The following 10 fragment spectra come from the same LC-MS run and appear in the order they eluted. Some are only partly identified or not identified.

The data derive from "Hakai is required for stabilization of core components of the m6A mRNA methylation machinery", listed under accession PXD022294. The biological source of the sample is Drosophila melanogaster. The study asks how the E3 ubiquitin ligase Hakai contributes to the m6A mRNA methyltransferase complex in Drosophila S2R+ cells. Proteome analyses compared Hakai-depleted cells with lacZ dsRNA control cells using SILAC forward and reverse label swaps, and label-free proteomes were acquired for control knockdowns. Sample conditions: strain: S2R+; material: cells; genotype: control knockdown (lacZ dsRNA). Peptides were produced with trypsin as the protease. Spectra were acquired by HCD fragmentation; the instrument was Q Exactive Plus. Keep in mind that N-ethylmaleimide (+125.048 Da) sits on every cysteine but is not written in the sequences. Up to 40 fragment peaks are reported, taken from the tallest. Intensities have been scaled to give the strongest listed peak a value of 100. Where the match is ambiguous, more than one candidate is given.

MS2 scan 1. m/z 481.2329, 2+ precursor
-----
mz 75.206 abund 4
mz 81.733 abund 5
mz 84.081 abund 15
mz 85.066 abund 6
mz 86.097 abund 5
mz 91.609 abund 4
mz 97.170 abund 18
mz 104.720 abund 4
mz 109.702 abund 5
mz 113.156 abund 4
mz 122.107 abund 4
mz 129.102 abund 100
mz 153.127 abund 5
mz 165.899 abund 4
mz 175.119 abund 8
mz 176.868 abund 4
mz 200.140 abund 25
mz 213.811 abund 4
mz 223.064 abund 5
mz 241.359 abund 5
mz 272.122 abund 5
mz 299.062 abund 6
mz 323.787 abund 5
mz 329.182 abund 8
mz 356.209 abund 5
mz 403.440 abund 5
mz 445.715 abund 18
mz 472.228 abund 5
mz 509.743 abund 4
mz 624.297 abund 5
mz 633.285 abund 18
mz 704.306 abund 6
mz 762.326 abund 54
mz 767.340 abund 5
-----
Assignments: 175.119 y(1) | 633.285 y(5) | 762.326 y(6) | 445.715 y(7)++ | 200.140 b(2) | 329.182 b(3) | 472.228 parent-H2O++ | 84.081 immonium K-NH3
Possible peptides:
  AKEEEAER (confidence 75%)

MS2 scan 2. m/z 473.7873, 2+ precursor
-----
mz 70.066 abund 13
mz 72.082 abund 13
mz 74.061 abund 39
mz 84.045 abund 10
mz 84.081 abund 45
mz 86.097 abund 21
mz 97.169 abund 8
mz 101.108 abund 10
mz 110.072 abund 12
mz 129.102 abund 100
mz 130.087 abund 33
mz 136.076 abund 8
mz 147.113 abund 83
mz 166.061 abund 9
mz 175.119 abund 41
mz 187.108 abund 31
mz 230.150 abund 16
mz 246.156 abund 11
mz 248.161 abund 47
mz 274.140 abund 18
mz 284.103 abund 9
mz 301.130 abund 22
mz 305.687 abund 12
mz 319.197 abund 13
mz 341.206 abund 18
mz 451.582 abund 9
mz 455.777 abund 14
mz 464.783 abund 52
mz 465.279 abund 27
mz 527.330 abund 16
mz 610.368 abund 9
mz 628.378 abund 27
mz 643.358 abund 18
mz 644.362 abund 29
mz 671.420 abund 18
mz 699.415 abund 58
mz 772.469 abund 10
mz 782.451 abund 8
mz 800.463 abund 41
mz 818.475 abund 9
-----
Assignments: 147.113 y(1) | 248.161 y(2) | 319.197 y(3) | 527.330 b(5) | 628.378 b(6) | 699.415 b(7) | 800.463 b(8) | 129.102 y(1)-H2O | 130.087 y(1)-NH3 | 230.150 y(2)-H2O | 610.368 b(6)-H2O | 305.687 b(6)-H2O++ | 341.206 b(7)-H2O++ | 782.451 b(8)-H2O | 671.420 a(7) | 772.469 a(8) | 464.783 parent-H2O++ | 465.279 parent-NH3++ | 187.108 int SV | 274.140 int TAT | 72.082 immonium V | 74.061 immonium T | 84.081 immonium K-NH3 | 86.097 immonium L/I | 101.108 immonium K
Possible peptides:
  RAISVTATK (confidence 85%)
Matched intensity: 78%

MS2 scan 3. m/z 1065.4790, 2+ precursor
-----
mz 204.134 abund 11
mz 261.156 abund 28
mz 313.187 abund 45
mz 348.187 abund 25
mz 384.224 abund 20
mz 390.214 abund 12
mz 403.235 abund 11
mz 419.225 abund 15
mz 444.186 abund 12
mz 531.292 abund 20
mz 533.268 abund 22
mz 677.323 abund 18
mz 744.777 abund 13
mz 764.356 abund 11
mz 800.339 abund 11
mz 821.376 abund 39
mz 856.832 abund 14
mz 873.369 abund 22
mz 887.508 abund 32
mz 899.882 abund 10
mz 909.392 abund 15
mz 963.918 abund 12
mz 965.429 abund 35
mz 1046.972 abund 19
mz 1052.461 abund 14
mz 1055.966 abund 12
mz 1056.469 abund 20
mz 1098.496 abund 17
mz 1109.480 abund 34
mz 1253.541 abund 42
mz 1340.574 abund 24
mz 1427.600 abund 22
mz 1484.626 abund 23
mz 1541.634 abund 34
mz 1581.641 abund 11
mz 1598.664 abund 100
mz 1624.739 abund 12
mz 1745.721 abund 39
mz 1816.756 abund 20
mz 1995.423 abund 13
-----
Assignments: nothing assigned
Possible peptides: not identified

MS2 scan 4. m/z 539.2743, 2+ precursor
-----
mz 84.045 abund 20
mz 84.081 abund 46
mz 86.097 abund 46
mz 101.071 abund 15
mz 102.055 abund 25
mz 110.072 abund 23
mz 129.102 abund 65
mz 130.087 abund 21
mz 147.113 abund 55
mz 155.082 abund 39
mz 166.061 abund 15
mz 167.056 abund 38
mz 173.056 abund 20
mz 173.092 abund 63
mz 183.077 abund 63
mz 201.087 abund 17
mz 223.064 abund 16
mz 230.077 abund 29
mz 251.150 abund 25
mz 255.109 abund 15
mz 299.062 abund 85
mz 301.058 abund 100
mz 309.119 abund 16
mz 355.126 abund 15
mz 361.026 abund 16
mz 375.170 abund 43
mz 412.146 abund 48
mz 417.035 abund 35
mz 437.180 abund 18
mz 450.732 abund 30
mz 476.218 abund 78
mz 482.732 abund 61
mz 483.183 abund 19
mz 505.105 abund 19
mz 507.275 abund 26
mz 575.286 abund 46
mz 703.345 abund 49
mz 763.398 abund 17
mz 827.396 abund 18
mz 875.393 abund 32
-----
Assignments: 703.345 b(7) | 255.109 b(3)-H2O | 84.045 immonium E-H2O | 101.071 immonium Q | 102.055 immonium E | 110.072 immonium H
Possible peptides:
  SGQVPPHAER (confidence 25%)
  TDSEAKADIK (confidence 10%)
Another sequence also explains some of the peaks.

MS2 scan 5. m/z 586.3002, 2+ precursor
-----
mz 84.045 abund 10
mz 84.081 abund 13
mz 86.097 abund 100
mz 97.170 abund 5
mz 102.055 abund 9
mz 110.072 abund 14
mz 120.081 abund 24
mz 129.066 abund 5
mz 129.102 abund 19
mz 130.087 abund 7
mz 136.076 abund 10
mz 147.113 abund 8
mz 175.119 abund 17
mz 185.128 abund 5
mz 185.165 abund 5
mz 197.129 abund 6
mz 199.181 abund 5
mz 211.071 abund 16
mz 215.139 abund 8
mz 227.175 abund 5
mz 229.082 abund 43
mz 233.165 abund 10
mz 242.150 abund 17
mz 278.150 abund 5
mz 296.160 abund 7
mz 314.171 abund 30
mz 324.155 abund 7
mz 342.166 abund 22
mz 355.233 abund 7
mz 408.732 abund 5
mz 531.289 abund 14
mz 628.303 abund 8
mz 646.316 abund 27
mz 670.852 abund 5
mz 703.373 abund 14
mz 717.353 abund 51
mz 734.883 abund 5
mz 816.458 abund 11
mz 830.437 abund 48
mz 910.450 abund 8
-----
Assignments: nothing assigned
Possible peptides: no reliable match

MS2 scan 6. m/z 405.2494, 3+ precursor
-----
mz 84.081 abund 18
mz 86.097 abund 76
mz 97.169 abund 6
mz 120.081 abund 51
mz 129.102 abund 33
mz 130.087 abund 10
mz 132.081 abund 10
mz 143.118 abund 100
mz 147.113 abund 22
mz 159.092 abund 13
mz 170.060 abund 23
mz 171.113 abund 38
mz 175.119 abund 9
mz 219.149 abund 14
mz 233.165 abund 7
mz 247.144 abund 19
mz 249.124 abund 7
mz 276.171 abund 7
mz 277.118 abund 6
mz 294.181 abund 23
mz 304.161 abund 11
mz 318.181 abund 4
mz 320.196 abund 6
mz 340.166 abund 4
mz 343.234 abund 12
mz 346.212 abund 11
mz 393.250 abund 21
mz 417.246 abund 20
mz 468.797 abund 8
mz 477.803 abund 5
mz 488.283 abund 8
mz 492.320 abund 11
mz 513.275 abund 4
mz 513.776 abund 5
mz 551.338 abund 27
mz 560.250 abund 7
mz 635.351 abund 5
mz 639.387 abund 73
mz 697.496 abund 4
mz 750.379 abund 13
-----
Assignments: nothing assigned
Possible peptides: unassigned

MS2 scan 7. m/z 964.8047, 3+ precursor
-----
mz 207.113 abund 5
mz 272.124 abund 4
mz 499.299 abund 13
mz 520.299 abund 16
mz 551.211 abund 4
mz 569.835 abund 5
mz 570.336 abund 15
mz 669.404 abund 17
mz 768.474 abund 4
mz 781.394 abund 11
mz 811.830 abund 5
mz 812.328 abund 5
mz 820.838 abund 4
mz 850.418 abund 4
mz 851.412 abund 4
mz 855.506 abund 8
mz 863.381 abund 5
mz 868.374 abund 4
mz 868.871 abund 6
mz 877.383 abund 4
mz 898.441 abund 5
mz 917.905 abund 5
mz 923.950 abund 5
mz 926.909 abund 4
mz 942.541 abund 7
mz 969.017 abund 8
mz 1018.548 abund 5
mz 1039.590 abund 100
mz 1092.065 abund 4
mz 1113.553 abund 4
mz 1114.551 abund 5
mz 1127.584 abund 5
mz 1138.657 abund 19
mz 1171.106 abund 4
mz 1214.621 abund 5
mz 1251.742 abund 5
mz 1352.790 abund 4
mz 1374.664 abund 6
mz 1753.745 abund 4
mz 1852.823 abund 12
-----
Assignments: nothing assigned
Possible peptides: no confident match
Part of the spectrum fits: FSDNSSAM(ox)VGFDHQTIVPSSVVAPGAVR (3+), giving 499.299 y(5) | 551.211 b(5) | 570.336 y(6) | 669.404 y(7) | 768.474 y(8) | 855.506 y(9) | 942.541 y(10) | 1039.590 y(11) | 1138.657 y(12) | 1251.742 y(13) | 1352.790 y(14) | 1753.745 b(16) | 1852.823 b(17)

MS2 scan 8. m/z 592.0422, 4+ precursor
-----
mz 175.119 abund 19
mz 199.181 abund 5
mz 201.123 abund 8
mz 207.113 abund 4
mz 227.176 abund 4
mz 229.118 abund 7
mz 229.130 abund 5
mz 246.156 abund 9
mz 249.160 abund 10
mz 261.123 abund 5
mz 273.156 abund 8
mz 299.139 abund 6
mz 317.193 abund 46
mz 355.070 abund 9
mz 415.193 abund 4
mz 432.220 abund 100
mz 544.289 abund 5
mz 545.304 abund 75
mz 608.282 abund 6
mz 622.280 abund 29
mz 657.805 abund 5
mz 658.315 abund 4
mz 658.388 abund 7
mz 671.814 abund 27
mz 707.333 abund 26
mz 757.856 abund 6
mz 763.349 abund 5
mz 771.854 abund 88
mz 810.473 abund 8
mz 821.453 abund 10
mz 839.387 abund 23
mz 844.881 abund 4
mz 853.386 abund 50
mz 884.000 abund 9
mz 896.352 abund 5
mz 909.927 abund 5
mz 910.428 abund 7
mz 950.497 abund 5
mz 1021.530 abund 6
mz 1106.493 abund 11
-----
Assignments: 175.119 y(1) | 432.220 y(3) | 545.304 y(4) | 273.156 y(4)++ | 658.388 y(5) | 415.193 y(3)-NH3
Possible peptides:
  LNGCEMPPPSTPKTELLEQR (confidence 60%)

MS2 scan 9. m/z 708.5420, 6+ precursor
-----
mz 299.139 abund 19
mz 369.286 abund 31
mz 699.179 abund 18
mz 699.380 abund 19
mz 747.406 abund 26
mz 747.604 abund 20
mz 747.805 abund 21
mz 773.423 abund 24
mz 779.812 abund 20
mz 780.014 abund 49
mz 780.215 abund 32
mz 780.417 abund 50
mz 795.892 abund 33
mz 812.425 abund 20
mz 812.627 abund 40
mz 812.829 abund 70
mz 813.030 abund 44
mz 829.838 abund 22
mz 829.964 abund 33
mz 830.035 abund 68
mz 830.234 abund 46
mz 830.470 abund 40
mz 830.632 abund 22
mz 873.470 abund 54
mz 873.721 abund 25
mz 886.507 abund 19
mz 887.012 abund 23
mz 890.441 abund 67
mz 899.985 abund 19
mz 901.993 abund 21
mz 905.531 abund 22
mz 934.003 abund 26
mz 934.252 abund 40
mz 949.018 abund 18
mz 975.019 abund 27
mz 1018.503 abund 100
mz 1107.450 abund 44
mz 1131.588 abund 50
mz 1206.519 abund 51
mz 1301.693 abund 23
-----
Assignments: nothing assigned
Possible peptides: unidentified

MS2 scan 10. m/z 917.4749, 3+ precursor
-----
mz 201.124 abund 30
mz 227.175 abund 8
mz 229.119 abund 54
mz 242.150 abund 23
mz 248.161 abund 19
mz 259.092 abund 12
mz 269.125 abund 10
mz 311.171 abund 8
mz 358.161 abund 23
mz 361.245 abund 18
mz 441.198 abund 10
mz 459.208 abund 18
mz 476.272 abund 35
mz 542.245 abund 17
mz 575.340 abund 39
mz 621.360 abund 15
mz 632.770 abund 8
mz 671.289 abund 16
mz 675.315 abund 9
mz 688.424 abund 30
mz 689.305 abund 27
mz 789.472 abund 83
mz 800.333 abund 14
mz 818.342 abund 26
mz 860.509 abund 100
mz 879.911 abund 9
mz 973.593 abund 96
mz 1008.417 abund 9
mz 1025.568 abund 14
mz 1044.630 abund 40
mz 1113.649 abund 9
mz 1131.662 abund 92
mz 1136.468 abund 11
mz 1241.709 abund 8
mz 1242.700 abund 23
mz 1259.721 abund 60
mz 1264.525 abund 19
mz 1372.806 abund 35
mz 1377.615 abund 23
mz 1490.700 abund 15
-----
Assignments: nothing assigned
Possible peptides: no peptide assigned